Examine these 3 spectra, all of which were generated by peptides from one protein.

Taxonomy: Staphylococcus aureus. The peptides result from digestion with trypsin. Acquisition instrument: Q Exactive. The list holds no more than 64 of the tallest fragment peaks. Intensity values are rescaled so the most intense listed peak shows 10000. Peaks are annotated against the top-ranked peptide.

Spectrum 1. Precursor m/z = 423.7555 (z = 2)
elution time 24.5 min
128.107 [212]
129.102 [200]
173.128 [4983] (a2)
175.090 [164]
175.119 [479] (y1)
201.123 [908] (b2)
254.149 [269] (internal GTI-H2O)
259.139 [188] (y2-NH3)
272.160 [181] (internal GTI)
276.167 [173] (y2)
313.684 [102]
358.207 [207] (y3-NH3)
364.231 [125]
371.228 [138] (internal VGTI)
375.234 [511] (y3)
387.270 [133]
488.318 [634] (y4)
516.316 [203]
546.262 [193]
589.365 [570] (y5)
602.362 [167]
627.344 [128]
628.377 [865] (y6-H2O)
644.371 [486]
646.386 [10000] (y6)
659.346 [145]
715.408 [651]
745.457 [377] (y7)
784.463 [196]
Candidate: TVGTIVTR (prob. 0.99)

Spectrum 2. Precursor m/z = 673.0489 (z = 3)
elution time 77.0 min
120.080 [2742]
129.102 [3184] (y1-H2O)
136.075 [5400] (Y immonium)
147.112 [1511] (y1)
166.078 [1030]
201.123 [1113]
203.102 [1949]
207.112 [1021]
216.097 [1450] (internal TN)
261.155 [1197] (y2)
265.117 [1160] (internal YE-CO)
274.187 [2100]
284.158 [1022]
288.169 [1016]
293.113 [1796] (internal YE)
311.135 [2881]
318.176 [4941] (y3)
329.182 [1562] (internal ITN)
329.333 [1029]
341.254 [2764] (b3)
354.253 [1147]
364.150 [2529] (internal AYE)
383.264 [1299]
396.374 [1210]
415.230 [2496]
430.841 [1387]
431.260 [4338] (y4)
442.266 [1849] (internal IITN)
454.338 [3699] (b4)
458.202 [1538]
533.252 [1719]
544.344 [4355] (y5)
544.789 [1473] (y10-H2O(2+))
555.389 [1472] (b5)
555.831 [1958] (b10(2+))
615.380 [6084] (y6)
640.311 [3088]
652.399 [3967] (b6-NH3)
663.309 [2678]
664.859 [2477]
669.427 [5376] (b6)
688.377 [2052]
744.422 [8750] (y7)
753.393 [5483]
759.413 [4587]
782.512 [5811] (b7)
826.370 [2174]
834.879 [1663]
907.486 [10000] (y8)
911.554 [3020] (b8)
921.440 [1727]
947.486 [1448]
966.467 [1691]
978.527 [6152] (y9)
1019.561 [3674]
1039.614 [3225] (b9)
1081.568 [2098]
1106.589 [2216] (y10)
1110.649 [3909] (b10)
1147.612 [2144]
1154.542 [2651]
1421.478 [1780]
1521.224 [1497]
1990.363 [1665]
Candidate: KVIITNLEQAYEALIGNK (prob. 0.99)

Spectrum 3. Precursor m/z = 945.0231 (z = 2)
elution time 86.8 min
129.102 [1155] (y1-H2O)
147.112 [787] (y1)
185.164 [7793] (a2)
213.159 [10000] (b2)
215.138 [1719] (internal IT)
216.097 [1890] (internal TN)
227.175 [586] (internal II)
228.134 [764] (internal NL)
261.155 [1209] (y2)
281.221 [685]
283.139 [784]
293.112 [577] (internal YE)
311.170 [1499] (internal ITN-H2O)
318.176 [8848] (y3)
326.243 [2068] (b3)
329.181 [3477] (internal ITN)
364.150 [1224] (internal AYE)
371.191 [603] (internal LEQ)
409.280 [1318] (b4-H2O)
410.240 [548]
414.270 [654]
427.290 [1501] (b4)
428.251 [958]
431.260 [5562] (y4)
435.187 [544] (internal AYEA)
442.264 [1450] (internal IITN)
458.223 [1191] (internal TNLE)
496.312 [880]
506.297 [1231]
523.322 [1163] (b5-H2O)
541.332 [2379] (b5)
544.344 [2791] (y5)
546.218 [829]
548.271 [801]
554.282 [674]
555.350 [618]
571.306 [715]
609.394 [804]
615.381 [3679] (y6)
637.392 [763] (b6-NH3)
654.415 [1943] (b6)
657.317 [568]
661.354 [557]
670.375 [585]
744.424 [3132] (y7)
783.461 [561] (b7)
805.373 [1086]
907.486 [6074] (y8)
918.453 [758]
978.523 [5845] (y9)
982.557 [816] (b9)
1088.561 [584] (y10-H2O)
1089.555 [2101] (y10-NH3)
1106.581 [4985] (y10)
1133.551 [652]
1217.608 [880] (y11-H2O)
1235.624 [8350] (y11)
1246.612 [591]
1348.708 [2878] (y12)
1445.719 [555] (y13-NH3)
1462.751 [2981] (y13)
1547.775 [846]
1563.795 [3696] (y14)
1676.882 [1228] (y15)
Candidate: VIITNLEQAYEALIGNK (prob. 0.99)

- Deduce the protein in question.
  Carbamate kinase 2 (arcC2, P63555).

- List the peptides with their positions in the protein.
  TVGTIVTR (106-113), KVIITNLEQAYEALIGNK (290-307), VIITNLEQAYEALIGNK (291-307).

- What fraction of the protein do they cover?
  The sequence coverage is 26 of 313 residues, equal to 8%.